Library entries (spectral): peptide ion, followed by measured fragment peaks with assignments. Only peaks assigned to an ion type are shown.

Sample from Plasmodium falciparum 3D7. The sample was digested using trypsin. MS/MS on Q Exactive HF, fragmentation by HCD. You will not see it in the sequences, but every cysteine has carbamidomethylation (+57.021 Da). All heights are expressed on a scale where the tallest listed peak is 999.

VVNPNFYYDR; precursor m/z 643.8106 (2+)
120.081	172 = F immonium,
136.076	268 = Y immonium,
171.149	999 = a2,
175.119	558 = y1,
184.109	54 = internal-NP-CO,
199.144	508 = b2,
212.103	275 = internal-NP,
214.118	100 = internal-VN,
290.145	88 = y2,
313.187	119 = b3,
359.171	115 = internal-PNF,
436.181	50 = y3-NH3,
453.209	236 = y3,
487.722	114 = y7^2+,
616.272	259 = y4,
763.341	311 = y5,
860.354	93 = y6-NH3,
877.383	235 = y6,
957.413	68 = y7-NH3,
974.436	897 = y7,
1071.443	70 = y8-NH3,
1088.478	390 = y8
How sure: 99%